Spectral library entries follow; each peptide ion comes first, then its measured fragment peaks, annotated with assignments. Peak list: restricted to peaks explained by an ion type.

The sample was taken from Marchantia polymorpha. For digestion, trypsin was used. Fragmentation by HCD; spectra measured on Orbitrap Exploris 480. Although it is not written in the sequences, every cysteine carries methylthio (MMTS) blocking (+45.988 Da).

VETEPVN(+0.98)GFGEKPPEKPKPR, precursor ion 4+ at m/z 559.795
120.081 = 17 [imm(F)]
169.133 = 62 [int. PV-CO]
175.119 = 5 [y1]
187.071 = 4 [int. GE]
197.128 = 25 [int. PV]
201.123 = 66 [a2]
203.102 = 30 [int. ET-CO]
209.092 = 4 [int. EP-H2O]
213.087 = 11 [int. ET-H2O]
227.102 = 3 [int. EP]
229.118 = 53 [b2]
231.097 = 21 [int. ET]
249.163 = 5 [y4^2]
272.171 = 5 [y2]
312.155 = 17 [b3-H2O]
313.210 = 3 [y5^2]
330.166 = 9 [b3]
369.176 = 3 [int. PVN(+0.98)G]
426.258 = 6 [y7^2]
441.198 = 6 [b4-H2O]
452.250 = 7 [int. EKPP]
459.209 = 3 [b4]
470.601 = 3 [y12^3]
474.784 = 44 [y8^2]
489.606 = 4 [y13^3]
497.319 = 25 [y4]
527.950 = 18 [y14^3]
538.831 = 13 [y9^2]
593.324 = 39 [y16^3]
625.414 = 10 [y5]
631.863 = 21 [y11^2]
705.398 = 9 [y12^2]
733.908 = 29 [y13^2]
782.417 = 8 [y14-H2O^2]
782.913 = 12 [y14-NH3^2]
791.422 = 100 [y14^2]
831.953 = 4 [y15-H2O^2]
840.955 = 22 [y15^2]
851.508 = 17 [y7]
880.473 = 4 [y16-H2O^2]
889.482 = 31 [y16^2]
948.561 = 72 [y8]
1076.660 = 5 [y9]
Assignment confidence: near certain, 99%

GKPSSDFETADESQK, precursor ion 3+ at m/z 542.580
120.081 = 52 [imm(F)]
129.102 = 100 [y1-H2O]
130.086 = 6 [y1-NH3]
147.113 = 15 [y1]
157.097 = 7 [int. PS-CO]
159.076 = 3 [int. AD-CO]
167.081 = 5 [int. PS-H2O]
169.097 = 5 [b2-NH3]
173.092 = 6 [y3-NH3^2]
185.092 = 11 [int. PS]
186.123 = 30 [b2]
187.071 = 5 [int. AD]
216.098 = 6 [int. SQ]
245.077 = 5 [int. DE]
254.113 = 4 [int. PSS-H2O]
257.161 = 4 [y2-H2O]
258.145 = 10 [y2-NH3]
272.125 = 2 [int. PSS]
275.171 = 5 [y2]
277.118 = 5 [int. FE]
288.119 = 3 [int. TAD]
290.098 = 3 [int. SSD]
316.114 = 3 [int. ADE]
351.166 = 3 [b7-H2O^2]
362.203 = 18 [y3]
387.150 = 34 [int. PSSD]
473.236 = 6 [y4-H2O]
491.245 = 17 [y4]
534.218 = 6 [int. PSSDF]
554.255 = 3 [b6-H2O]
572.266 = 19 [b6]
589.247 = 4 [y5-NH3]
606.272 = 38 [y5]
663.261 = 9 [int. PSSDFE]
677.309 = 32 [y6]
702.310 = 3 [b7-NH3]
711.802 = 4 [y13-H2O^2]
719.334 = 10 [b7]
760.342 = 2 [y7-H2O]
761.332 = 3 [y7-NH3]
778.357 = 30 [y7]
848.373 = 7 [b8]
889.390 = 12 [y8-H2O]
907.400 = 6 [y8]
931.415 = 3 [b9-H2O]
949.419 = 3 [b9]
1325.549 = 5 [y12-H2O]
Assignment confidence: near certain, 99%